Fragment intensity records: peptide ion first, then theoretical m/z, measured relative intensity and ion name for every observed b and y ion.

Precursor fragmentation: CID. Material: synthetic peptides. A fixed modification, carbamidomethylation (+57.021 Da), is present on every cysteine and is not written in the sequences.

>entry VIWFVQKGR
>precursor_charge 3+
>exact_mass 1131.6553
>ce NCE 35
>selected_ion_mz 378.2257
116.5738 1 = y2^2
175.1190 1 = y1
180.6213 1 = y3^2
213.1598 100 = b2
232.1404 2 = y2
244.6506 1 = y4^2
294.1848 3 = y5^2
360.2354 8 = y3
367.7190 19 = y6^2
399.2391 2 = b3
451.2683 1 = b7^2
479.7791 1 = b8^2
488.2939 8 = y4
517.3007 63 = y8^2
546.3075 1 = b4
587.3624 3 = y5
645.3759 1 = b5
734.4308 1 = y6
773.4344 1 = b6
958.5509 1 = b8
$$$$

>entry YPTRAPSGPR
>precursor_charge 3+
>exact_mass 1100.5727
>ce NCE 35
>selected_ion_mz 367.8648
165.1002 1 = y3^2
175.1190 1 = y1
257.1426 2 = y5^2
259.6397 1 = b4^2
261.1234 4 = b2
272.1717 1 = y2
292.6612 1 = y6^2
295.1583 1 = b5^2
329.1932 1 = y3
343.6847 1 = b6^2
362.1711 5 = b3
370.7117 1 = y7^2
387.2007 1 = b7^2
415.7114 1 = b8^2
416.2252 2 = y4
421.2356 30 = y8^2
464.2378 1 = b9^2
469.7620 100 = y9^2
513.2780 1 = y5
518.2722 1 = b4
584.3151 1 = y6
589.3093 1 = b5
686.3621 1 = b6
740.4162 1 = y7
773.3940 1 = b7
830.4155 1 = b8
$$$$

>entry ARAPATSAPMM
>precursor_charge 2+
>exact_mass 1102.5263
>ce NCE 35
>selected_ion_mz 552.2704
228.1455 1 = b2
234.1399 1 = b5^2
281.0988 2 = y2
299.1826 2 = b3
328.1797 1 = b7^2
363.6983 2 = b8^2
378.1516 84 = y3
396.2354 1 = b4
412.2247 18 = b9^2
449.1887 7 = y4
467.2725 5 = b5
477.7449 26 = b10^2
536.2207 4 = y5
568.3202 7 = b6
637.2684 3 = y6
655.3522 7 = b7
708.3055 1 = y7
726.3893 100 = b8
805.3583 2 = y8
823.4421 1 = b9
876.3954 3 = y9
954.4825 9 = b10
$$$$

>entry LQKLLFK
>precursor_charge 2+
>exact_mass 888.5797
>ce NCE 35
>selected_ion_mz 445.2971
147.1128 6 = y1
242.1499 33 = b2
242.1681 33 = b4^2
294.1812 19 = y2
324.7258 1 = y5^2
370.2449 5 = b3
372.2444 1 = b6^2
388.7551 12 = y6^2
407.2653 10 = y3
483.3289 8 = b4
520.3494 27 = y4
596.4130 15 = b5
648.4443 100 = y5
743.4814 18 = b6
776.5029 10 = y6
$$$$

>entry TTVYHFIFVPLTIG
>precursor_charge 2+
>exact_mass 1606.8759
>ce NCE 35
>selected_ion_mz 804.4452
290.1711 1 = y3
403.2551 3 = y4
500.3079 88 = y5
554.7949 1 = b9^2
599.3763 9 = y6
602.2933 6 = b5
603.3213 1 = b10^2
653.8633 4 = y11^2
703.3976 6 = y12^2
710.3872 34 = b12^2
746.4447 6 = y7
749.3617 5 = b6
753.9214 5 = y13^2
766.9292 36 = b13^2
859.5287 1 = y8
862.4457 10 = b7
1006.5972 1 = y9
1009.5142 11 = b8
1108.5826 100 = b9
1306.7194 2 = y11
1318.7194 3 = b11
1419.7671 3 = b12
$$$$

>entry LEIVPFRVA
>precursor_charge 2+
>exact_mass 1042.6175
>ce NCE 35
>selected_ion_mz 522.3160
189.1234 1 = y2
243.1339 21 = b2
295.1765 4 = y5^2
344.7107 1 = y6^2
345.2245 1 = y3
356.2180 23 = b3
401.2527 2 = y7^2
428.2580 5 = b7^2
455.2864 52 = b4
465.7740 1 = y8^2
477.7922 7 = b8^2
492.2929 2 = y4
552.3392 1 = b5
589.3456 100 = y5
688.4141 18 = y6
699.4076 1 = b6
801.4981 27 = y7
855.5087 2 = b7
930.5407 1 = y8
954.5771 1 = b8
$$$$

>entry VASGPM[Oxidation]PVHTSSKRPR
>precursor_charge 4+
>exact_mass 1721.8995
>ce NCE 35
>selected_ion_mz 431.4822
143.4291 3 = y3^3
171.1128 6 = b2
175.1190 1 = y1
186.1274 1 = y4^3
214.6400 1 = y3^2
215.1381 1 = y5^3
244.1488 1 = y6^3
258.1448 1 = b3
272.1717 1 = y2
277.8314 1 = y7^3
315.1663 1 = b4
322.2036 1 = y5^2
323.5177 1 = y8^3
356.5405 1 = y9^3
388.8914 5 = y10^3
416.2434 13 = y7^2
437.9032 1 = y11^3
446.7209 1 = b9^2
470.2541 13 = y12^3
484.7729 3 = y8^2
489.2613 6 = y13^3
497.2448 2 = b10^2
518.2719 100 = y14^3
540.7607 1 = b11^2
541.9510 15 = y15^3
556.3678 1 = y4
559.2545 1 = b6
582.8334 2 = y10^2
648.3243 1 = b13^2
656.3073 1 = b7
656.3511 1 = y11^2
704.8775 1 = y12^2
726.3748 1 = b14^2
730.4318 1 = y6
733.3882 1 = y13^2
755.3756 1 = b8
812.4229 1 = y15^2
1067.6068 1 = y9
$$$$